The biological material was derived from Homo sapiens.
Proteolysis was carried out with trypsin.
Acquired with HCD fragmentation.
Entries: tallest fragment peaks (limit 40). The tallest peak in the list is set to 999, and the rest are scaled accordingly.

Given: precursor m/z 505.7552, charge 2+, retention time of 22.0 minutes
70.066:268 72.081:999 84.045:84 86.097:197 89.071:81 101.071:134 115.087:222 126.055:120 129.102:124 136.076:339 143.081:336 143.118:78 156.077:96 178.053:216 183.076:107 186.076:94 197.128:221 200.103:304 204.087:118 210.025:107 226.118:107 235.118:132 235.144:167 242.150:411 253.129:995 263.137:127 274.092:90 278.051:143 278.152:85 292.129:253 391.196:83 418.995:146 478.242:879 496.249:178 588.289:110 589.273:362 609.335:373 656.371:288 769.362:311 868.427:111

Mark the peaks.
[(72.081, "immonium V"), (253.129, "y2"), (478.242, "y4"), (242.150, "b3"), (589.273, "y5-NH3"), (136.076, "immonium Y"), (143.081, "b2"), (769.362, "y6"), (70.066, "immonium P"), (292.129, "YQ internal"), (115.087, "a2"), (235.144, "VY-CO internal"), (101.071, "immonium Q"), (235.118, "y2-H2O"), (263.137, "VY internal"), (868.427, "y7"), (226.118, "QP internal"), (156.077, "y1"), (84.045, "immonium Q-NH3"), (391.196, "VYQ internal")]

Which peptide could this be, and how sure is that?
AAVYQPQPH
Reliability: very strong, 99%
Close rivals: none close

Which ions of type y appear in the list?
y1, y2, y4, y6 and y7.